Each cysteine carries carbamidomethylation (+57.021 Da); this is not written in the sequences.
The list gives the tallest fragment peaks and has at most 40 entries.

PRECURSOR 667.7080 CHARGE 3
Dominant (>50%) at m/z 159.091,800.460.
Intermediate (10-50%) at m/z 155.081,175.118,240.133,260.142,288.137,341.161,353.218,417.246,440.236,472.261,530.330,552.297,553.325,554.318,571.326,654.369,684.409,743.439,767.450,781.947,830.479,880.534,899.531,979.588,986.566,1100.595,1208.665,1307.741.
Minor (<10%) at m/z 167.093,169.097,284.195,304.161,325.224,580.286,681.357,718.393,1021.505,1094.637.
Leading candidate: [Acetyl]-MILAVLFANSVGNVLIER, 90%
Bond coverage: 10 of 17
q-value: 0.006
Neutral mass: 2000.102 Da
Fragment assignments: 175.118 [y1] | 304.161 [y2] | 417.246 [y3] | 530.330 [y4] | 743.439 [y6] | 800.460 [y7] | 899.531 [y8] | 986.566 [y9] | 1100.595 [y10] | 830.479 [b7] | 284.195 [int LAV]

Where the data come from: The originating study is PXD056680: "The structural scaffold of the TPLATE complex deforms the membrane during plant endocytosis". The specimen is from Arabidopsis thaliana. Protease used: trypsin.